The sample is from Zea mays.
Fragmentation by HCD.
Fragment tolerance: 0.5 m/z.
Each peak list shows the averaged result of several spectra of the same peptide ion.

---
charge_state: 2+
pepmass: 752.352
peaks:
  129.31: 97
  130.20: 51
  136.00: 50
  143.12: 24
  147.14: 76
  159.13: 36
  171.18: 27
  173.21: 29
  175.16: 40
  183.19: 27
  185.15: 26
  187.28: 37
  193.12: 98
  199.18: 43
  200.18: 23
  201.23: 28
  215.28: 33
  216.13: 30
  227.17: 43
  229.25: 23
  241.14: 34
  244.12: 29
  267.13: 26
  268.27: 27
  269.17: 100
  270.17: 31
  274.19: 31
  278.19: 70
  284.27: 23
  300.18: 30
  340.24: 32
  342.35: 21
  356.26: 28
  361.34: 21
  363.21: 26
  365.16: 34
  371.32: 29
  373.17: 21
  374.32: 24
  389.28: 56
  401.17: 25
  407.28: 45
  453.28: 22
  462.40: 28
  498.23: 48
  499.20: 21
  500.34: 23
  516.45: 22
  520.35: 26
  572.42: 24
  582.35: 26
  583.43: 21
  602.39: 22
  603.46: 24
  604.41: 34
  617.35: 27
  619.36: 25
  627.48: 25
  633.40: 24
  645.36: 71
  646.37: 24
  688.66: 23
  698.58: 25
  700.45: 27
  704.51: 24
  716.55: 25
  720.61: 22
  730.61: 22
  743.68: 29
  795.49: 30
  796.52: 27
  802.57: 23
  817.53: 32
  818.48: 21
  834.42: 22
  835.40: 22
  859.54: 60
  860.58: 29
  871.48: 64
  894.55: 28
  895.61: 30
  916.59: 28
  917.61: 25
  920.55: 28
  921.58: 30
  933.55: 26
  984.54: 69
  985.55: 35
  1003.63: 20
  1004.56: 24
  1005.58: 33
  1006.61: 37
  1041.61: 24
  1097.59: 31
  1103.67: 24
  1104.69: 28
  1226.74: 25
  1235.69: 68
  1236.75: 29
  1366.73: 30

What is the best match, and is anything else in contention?
HMNDFPELIEMK
Est. probability: 0.99

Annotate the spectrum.
269.17: b2 | 147.14: y1 | 645.36: b5 | 278.19: y2 | 984.54: b8 | 1235.69: y10 | 871.48: b7 | 859.54: y7 | 498.23: b4 | 407.28: y3 | 1006.61: y8 | 985.55: b8 isotope | 365.16: b3-H2O | 241.14: a2 | 1097.59: b9 | 1366.73: y11 | 1236.75: y10 isotope | 743.68: prec-H2O²⁺ | 860.58: y7 isotope | 617.35: a5 | 520.35: y4 | 1226.74: b10 | 633.40: y5 | 646.37: b5 isotope | 499.20: b4 isotope

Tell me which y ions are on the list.
y1, y2, y3, y4, y5, y7, y8, y10 and y11.